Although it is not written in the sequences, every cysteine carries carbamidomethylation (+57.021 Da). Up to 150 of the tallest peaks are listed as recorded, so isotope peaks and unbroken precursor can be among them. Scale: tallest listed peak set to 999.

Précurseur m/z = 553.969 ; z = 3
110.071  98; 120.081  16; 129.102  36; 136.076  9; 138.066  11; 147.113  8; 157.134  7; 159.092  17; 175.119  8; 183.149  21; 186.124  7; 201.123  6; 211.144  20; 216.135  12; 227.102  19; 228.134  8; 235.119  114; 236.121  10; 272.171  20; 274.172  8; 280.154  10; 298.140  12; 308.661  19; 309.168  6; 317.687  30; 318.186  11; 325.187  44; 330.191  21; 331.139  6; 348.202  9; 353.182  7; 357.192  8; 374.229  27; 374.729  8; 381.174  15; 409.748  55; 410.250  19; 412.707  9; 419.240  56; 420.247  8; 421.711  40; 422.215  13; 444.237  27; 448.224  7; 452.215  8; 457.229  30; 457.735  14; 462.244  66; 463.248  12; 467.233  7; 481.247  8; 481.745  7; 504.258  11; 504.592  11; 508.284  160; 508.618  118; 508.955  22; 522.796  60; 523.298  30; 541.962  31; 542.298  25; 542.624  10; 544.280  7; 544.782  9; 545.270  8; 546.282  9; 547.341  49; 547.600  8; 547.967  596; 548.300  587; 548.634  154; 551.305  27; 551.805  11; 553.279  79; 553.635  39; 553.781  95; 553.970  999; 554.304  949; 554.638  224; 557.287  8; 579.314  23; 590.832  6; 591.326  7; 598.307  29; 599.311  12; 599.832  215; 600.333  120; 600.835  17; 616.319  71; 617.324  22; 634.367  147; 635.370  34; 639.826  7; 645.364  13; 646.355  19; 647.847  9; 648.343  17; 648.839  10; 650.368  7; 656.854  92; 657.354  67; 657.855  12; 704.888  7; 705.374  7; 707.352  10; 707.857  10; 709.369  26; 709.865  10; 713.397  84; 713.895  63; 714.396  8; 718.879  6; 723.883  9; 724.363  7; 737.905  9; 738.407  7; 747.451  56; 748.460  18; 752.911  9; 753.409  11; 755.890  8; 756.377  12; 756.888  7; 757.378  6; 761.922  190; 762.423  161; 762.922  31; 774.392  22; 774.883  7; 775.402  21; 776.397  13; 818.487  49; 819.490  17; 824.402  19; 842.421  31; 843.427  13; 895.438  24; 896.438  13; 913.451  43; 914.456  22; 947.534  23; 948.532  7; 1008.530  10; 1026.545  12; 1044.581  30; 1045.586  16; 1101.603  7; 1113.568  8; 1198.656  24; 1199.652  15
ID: HPLNPGPEALSKFPR, probability 99%
Mods: none
Calculated mass: 1658.8893 Da
Explained intensity: 89%
Stretches of unproven order: none
Ions assigned: imm(H) = 110.071 | imm(F) = 120.081 | y1 = 175.119 | PL-CO internal = 183.149 | LS internal = 201.123 | PL internal = 211.144 | SK internal = 216.135 | PE internal = 227.102 | LN internal = 228.134 | b2 = 235.119 | b2 iso1 = 236.121 | y2 = 272.171 | y4 2+ = 274.172 | b5 2+ = 280.154 | PEA internal = 298.140 | b6 2+ = 308.661 | y5 2+ = 317.687 | y5 2+ iso1 = 318.186 | PLN internal = 325.187 | b3-H2O = 330.191 | b3 = 348.202 | b7 2+ = 357.192 | y6 2+ = 374.229 | y6 2+ iso1 = 374.729 | PGPE internal = 381.174 | y7 2+ = 409.748 | y7 2+ iso1 = 410.250 | b8-H2O 2+ = 412.707 | y3 = 419.240 | y3 iso1 = 420.247 | b8 2+ = 421.711 | b8 2+ iso1 = 422.215 | b4-H2O = 444.237 | b9-H2O 2+ = 448.224 | PGPEA internal = 452.215 | b9 2+ = 457.229 | b4 = 462.244 | b4 iso1 = 463.248 | y14 3+ = 508.284 | y14 3+ iso1 = 508.618 | y14 3+ iso2 = 508.955 | y9 2+ = 522.796 | y9 2+ iso1 = 523.298 | prec-H2O 3+ = 547.967 | prec-H2O 3+ iso1 = 548.300 | prec-H2O 3+ iso2 = 548.634 | y10 2+ = 551.305 | y10 2+ iso1 = 551.805 | prec 3+ = 553.970 | prec 3+ iso1 = 554.304 | prec 3+ iso2 = 554.638 | b11 2+ = 557.287 | y11-H2O 2+ = 590.832 | b6-H2O = 598.307 | b6-H2O iso1 = 599.311 | y11 2+ = 599.832 | y11 2+ iso1 = 600.333 | y11 2+ iso2 = 600.835 | b6 = 616.319 | b6 iso1 = 617.324 | y5 = 634.367 | y5 iso1 = 635.370 | y12-H2O 2+ = 647.847 | y12-NH3 2+ = 648.343 | y12-NH3 2+ iso1 = 648.839 | y12 2+ = 656.854 | y12 2+ iso1 = 657.354 | y12 2+ iso2 = 657.855 | y13-NH3 2+ = 704.888 | y13 2+ = 713.397 | y13 2+ iso1 = 713.895 | y13 2+ iso2 = 714.396 | y6 = 747.451 | y6 iso1 = 748.460 | y14-H2O 2+ = 752.911 | y14-NH3 2+ = 753.409 | y14 2+ = 761.922 | y14 2+ iso1 = 762.423 | y14 2+ iso2 = 762.922 | y7 = 818.487 | y7 iso1 = 819.490 | b8-H2O = 824.402 | b8 = 842.421 | b8 iso1 = 843.427 | b9-H2O = 895.438 | b9-H2O iso1 = 896.438 | b9 = 913.451 | b9 iso1 = 914.456 | y8 = 947.534 | y8 iso1 = 948.532 | b10-H2O = 1008.530 | b10 = 1026.545 | y9 = 1044.581 | y9 iso1 = 1045.586 | y10 = 1101.603 | b11 = 1113.568 | y11 = 1198.656 | y11 iso1 = 1199.652

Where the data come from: The experiment used HCD for fragmentation. Material: synthetic peptides.